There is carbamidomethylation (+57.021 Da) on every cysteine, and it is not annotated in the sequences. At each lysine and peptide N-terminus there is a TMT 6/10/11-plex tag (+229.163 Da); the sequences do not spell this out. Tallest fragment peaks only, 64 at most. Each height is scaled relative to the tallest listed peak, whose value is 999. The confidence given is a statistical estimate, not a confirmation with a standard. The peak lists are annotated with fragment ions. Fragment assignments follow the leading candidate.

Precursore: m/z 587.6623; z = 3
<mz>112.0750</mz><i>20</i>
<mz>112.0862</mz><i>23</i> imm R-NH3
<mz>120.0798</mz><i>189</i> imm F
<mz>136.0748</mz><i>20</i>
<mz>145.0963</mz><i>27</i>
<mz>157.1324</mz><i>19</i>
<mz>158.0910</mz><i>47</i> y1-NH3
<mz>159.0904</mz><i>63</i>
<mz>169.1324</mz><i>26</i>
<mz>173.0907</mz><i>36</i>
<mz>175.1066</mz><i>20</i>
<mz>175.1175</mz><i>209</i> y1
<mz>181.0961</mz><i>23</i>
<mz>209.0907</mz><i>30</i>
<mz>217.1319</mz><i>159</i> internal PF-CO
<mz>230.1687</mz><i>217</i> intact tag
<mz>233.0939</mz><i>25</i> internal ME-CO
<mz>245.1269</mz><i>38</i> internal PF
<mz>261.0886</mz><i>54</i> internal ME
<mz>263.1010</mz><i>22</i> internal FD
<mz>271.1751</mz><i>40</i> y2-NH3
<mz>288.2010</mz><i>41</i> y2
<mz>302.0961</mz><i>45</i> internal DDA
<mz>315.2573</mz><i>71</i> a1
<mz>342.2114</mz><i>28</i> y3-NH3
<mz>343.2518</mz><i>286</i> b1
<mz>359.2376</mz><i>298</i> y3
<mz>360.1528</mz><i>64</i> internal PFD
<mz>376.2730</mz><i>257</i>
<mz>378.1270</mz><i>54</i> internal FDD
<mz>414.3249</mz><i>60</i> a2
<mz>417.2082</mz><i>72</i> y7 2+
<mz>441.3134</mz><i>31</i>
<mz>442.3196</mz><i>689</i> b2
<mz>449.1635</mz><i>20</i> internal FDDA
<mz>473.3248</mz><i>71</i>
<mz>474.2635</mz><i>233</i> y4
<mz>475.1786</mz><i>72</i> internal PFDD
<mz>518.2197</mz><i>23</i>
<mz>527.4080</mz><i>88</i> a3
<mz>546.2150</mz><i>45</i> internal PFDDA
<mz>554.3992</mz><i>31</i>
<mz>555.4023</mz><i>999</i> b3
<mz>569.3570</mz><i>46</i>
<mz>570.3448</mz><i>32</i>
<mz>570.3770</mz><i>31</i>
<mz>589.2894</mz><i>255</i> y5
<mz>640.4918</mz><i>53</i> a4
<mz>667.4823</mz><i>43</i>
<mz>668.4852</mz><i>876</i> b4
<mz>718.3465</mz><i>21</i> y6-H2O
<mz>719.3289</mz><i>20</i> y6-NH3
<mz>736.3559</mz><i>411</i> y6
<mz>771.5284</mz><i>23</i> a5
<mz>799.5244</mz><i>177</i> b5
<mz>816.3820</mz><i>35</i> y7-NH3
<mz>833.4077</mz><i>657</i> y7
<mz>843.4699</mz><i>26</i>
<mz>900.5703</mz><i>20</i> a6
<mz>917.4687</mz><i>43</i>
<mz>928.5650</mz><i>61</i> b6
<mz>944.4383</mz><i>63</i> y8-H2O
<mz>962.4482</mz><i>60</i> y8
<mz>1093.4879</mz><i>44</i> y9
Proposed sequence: LVILMEPFDDALR
Confidence: confident, 99%
Modified residues: only the fixed ones | Molecular formula: C78[13C]4H134N17[15N]O22S | Precursor mass error: -5.4 ppm | Bond coverage: 12 of 12 | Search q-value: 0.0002 | Neutral mass: 1759.965 Da

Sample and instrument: Proteolysis was carried out with trypsin. Frag. method: HCD.